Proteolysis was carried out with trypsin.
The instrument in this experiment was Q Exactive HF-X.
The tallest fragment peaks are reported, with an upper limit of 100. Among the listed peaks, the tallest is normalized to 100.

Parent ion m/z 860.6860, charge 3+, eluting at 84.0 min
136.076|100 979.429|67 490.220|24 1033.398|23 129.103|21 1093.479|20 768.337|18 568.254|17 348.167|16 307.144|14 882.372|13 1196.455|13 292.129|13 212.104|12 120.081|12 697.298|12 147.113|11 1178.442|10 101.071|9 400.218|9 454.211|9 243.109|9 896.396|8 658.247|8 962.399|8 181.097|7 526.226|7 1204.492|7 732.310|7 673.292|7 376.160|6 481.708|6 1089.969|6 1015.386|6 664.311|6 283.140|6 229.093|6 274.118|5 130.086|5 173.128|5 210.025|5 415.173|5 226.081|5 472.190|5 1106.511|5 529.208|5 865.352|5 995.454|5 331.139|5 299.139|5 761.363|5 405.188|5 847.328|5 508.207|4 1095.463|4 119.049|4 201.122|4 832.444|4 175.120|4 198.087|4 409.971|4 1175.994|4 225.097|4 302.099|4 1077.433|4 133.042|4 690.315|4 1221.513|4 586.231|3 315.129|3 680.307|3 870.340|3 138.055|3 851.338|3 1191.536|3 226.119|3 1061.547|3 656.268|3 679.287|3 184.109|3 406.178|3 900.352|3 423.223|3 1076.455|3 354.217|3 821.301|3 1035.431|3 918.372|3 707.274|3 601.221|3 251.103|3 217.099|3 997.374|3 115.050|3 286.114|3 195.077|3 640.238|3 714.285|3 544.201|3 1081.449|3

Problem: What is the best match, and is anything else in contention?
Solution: GGGGFGGGGQDADYYQNPNAENFC[+57.0215]K, near certain

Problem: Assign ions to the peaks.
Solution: 147.113 (y1), 307.144 (y2), 454.211 (y3), 568.254 (y4), 697.298 (y5), 768.337 (y6), 882.372 (y7), 979.429 (y8), 490.220 (y8^2+), 1093.479 (y9), 1221.513 (y10), 115.050 (b2), 229.093 (b4), 376.160 (b5), 732.310 (b10), 847.328 (b11), 918.372 (b12), 1033.398 (b13), 1196.455 (b14), 129.103 (y1-H2O), 130.086 (y1-NH3), 679.287 (y5-H2O), 865.352 (y7-NH3), 962.399 (y8-NH3), 481.708 (y8-NH3^2+), 1076.455 (y9-NH3), 1204.492 (y10-NH3), 415.173 (b6-H2O), 472.190 (b7-H2O), 529.208 (b8-H2O), 586.231 (b9-H2O), 714.285 (b10-H2O), 900.352 (b12-H2O), 1015.386 (b13-H2O), 1178.442 (b14-H2O), 348.167 (a5), 184.109 (internal NP-CO), 212.104 (internal NP), 243.109 (internal QN), 283.140 (internal PNA), 292.129 (internal YQ), 302.099 (internal DAD), 315.129 (internal QDA), 526.226 (internal PNAEN), 673.292 (internal PNAENF), 101.071 (Q immonium), 120.081 (F immonium), 133.042 (C(cam) immonium), 136.076 (Y immonium)